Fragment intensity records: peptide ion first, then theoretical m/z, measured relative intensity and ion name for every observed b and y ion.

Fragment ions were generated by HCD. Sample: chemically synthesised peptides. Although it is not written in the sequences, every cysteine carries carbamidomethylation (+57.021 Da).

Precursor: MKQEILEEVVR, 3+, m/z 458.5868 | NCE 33
175.119 45 y1
187.132 1 y3^2
259.126 2 b4^2
260.143 7 b2
274.187 21 y2
315.668 2 b5^2
316.174 1 y5^2
372.716 1 y6^2
373.256 35 y3
388.201 7 b3
502.298 66 y4
517.244 17 b4
621.856 1 y10^2
630.328 21 b5
631.341 100 y5
743.412 4 b6
744.425 36 y6
857.509 2 y7
872.455 1 b7
986.552 3 y8
1001.497 1 b8
1114.610 2 y9

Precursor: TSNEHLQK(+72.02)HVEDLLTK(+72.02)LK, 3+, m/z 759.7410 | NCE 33
147.113 48 y1
189.087 15 b2
260.197 36 y2
303.130 9 b3
432.173 6 b4
460.313 22 y3
561.361 38 y4
569.231 21 b5
574.278 66 b9^2
623.812 27 b10^2
634.366 13 y10^2
674.445 27 y5
682.315 25 b6
688.334 15 b11^2
734.424 19 y11^2
745.847 71 b12^2
787.529 30 y6
802.389 49 b13^2
810.374 21 b7
854.996 36 y13^2
858.931 17 b14^2
902.556 28 y7
909.455 19 b15^2
923.525 37 y14^2
1009.513 8 b16^2
1010.490 44 b8
1031.598 100 y8
1045.068 14 y16^2
1130.667 53 y9
1147.549 18 b9
1267.726 22 y10

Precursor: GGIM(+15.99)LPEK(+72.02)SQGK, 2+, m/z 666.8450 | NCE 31
115.050 39 b2
147.113 100 y1
204.134 7 y2
228.134 62 b3
375.170 58 b4
419.225 18 y4
423.222 19 y7^2
457.736 1 b8^2
479.764 1 y8^2
488.254 22 b5
553.282 8 y9^2
585.307 19 b6
609.824 6 y10^2
748.384 9 y6
845.436 92 y7
914.465 3 b8
958.520 46 y8
1105.556 5 y9
1218.640 1 y10

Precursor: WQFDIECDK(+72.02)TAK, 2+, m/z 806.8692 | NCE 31
147.113 37 y1
218.150 37 y2
315.145 100 b2
319.198 23 y3
397.689 7 y6^2
462.214 13 b3
519.314 35 y4
577.241 13 b4
634.341 15 y5
647.774 1 b9^2
713.830 2 y11^2
819.367 2 b6

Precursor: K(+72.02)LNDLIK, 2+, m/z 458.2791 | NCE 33
147.113 100 y1
260.197 51 y2
314.207 36 b2
373.281 21 y3
385.226 2 b6^2
428.250 34 b3
488.308 13 y4
543.277 61 b4
602.351 98 y5
656.361 14 b5
715.435 83 y6
769.445 3 b6

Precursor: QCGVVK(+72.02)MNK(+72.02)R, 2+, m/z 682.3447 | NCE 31
175.119 18 y1
289.096 1 b2
346.118 19 b3
375.235 7 y2
410.721 6 y5^2
460.255 9 y6^2
489.278 27 y3
509.789 1 y7^2
620.318 61 y4
744.371 1 b6
820.435 92 y5
919.503 100 y6
1018.571 11 y7
1075.593 54 y8

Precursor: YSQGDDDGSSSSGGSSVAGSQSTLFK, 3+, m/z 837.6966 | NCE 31
147.113 31 y1
204.136 1 y3^2
251.103 15 b2
294.181 21 y2
362.205 4 y6^2
379.161 4 b3
407.265 20 y3
436.183 8 b4
469.751 3 y9^2
508.313 6 y4
519.285 1 y10^2
551.210 13 b5
595.345 9 y5
666.237 4 b6
723.404 26 y6
781.263 5 b7
810.436 15 y7
838.285 6 b8
867.457 80 y8
925.317 7 b9
938.494 100 y9
1012.349 7 b10
1037.563 19 y10
1066.964 2 y23^2
1099.381 5 b11
1124.595 16 y11
1186.413 1 b12
1211.627 2 y12
1243.435 2 b13
1268.648 6 y13
1300.456 1 b14
1325.670 1 y14
1387.488 1 b15
1474.520 3 b16
1573.589 1 b17

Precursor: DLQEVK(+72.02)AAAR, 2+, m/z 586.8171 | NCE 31
175.119 32 y1
229.118 49 b2
246.156 33 y2
294.677 6 y5^2
317.193 24 y3
344.211 16 y6^2
357.177 32 b3
388.230 54 y4
472.762 8 y8^2
486.219 22 b4
529.304 3 y9^2
585.288 4 b5
588.346 80 y5
687.415 68 y6
785.404 1 b6
816.457 100 y7
856.441 1 b7
927.478 21 b8
944.516 44 y8
998.515 2 b9

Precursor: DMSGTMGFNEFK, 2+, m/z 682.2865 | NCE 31
147.113 43 y1
247.075 82 b2
294.181 29 y2
334.107 19 b3
391.128 6 b4
423.224 16 y3
436.702 2 y7^2
487.226 4 y8^2
492.176 15 b5
537.267 28 y4
559.253 1 y10^2
680.238 5 b7
684.335 13 y5
741.357 100 y6
827.306 2 b8
872.397 49 y7
941.349 1 b9
973.445 29 y8
1030.466 37 y9
1117.498 54 y10

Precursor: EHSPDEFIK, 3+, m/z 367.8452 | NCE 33
147.113 100 y1
204.136 3 y3^2
260.197 59 y2
267.109 86 b2
354.141 55 b3
407.265 31 y3
536.308 11 y4
566.221 9 b5
651.335 3 y5
695.263 2 b6

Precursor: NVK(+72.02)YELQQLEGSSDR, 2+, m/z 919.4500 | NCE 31
175.119 40 y1
214.119 26 b2
290.146 7 y2
377.178 13 y3
414.235 100 b3
464.210 9 y4
510.241 2 y9^2
521.231 46 y5
577.298 16 b4
631.305 3 y11^2
650.274 35 y6
659.338 2 b10^2
706.341 12 b5
731.365 3 b12^2
763.358 32 y7
812.894 1 y13^2
819.425 7 b6
862.429 2 y14^2
891.417 38 y8
947.483 4 b7
1019.475 51 y9
1075.542 2 b8
1132.559 40 y10
1188.626 5 b9
1261.602 48 y11
1317.668 1 b10
1424.665 79 y12
1624.781 14 y13

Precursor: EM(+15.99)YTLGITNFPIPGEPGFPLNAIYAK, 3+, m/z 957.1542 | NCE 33
147.113 9 y1
218.150 10 y2
277.085 11 b2
381.213 14 y3
440.149 6 b3
445.261 9 y8^2
494.297 7 y4
541.196 3 b4
565.334 8 y5
595.832 19 y11^2
654.280 5 b5
679.377 11 y6
711.302 14 b6
737.390 23 y14^2
792.461 5 y7
824.386 11 b7
889.514 76 y8
925.434 3 b8
1036.583 9 y9
1039.476 8 b9
1093.604 17 y10
1186.545 12 b10
1190.657 100 y11
1376.721 8 y13
1473.774 48 y14
1683.911 4 y16